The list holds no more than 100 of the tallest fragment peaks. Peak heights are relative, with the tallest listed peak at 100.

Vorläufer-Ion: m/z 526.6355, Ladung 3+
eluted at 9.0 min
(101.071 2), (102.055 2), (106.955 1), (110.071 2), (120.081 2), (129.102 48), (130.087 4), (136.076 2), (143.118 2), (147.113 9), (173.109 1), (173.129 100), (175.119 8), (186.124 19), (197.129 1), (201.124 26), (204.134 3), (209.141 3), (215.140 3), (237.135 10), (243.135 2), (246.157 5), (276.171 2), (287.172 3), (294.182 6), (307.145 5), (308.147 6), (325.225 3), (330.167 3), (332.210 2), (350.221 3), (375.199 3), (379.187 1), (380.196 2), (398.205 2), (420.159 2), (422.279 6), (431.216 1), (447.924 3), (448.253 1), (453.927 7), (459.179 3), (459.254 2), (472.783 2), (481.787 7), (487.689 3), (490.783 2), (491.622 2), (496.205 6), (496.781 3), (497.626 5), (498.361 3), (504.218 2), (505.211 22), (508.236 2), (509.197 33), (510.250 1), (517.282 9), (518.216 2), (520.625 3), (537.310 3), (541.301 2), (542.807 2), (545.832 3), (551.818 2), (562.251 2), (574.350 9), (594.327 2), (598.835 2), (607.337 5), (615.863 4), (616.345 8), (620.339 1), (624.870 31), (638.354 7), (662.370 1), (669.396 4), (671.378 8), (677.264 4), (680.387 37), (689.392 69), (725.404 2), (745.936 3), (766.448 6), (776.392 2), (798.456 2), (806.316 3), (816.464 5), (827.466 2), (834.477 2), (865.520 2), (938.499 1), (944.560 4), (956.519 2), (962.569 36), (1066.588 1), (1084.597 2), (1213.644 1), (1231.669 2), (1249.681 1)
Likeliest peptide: SLETGKPVKTDKFK
Est. probability: 0.99
Mods: none | Formula: C71H120N18O22 | Calculated monoisotopic mass: 1576.8825 Da | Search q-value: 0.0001 | Protein match: Orotidine 5'-phosphate decarboxylase (MMP1270, Q6LXS8) | Location: 214-227 | Species: Methanococcus maripaludis | Residues the ladder does not order: none
Peak annotations: 102.055 is E immonium | 120.081 is F immonium | 129.102 is y1-18 | 130.087 is y1-17 | 147.113 is y1 | 173.129 is a2 | 186.124 is internal GK | 197.129 is internal PV | 201.124 is b2 | 215.140 is internal LE-28 | 243.135 is internal LE | 276.171 is y2-18 | 287.172 is internal TGK | 294.182 is y2 | 325.225 is internal KPV | 330.167 is b3 | 422.279 is y3 | 431.216 is b4 | 472.783 is y8-18^2 | 481.787 is y8^2 | 497.626 is y13^3 | 520.625 is precursor-18^3 | 537.310 is y4 | 541.301 is internal PVKTD | 545.832 is y9^2 | 574.350 is y10^2 | 615.863 is y11-18^2 | 620.339 is y5-18 | 624.870 is y11^2 | 638.354 is y5 | 669.396 is internal PVKTDK | 680.387 is y12-18^2 | 689.392 is y12^2 | 745.936 is y13^2 | 766.448 is y6 | 865.520 is y7 | 944.560 is y8-18 | 962.569 is y8

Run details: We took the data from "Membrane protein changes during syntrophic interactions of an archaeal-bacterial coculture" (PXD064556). Species listed for the study: Nitratidesulfovibrio vulgaris str. Hildenborough and Methanococcus maripaludis S2. The study examines how membrane proteins change when the methanogenic archaeon Methanococcus maripaludis grows in syntrophic coculture with the bacterium Desulfovibrio vulgaris. Monocultures of each partner and cocultures were grown anaerobically in CCMA medium to stationary phase, in 5 biological replicates each, and analysed by label-free proteomics. Conditions of this sample: treatment: monoculture; material: whole cells; medium: CCMA medium, anaerobic, 37 °C; time: stationary phase. Proteins were subjected to digestion with trypsin. Instrument and fragmentation method: Orbitrap Exploris 480, HCD.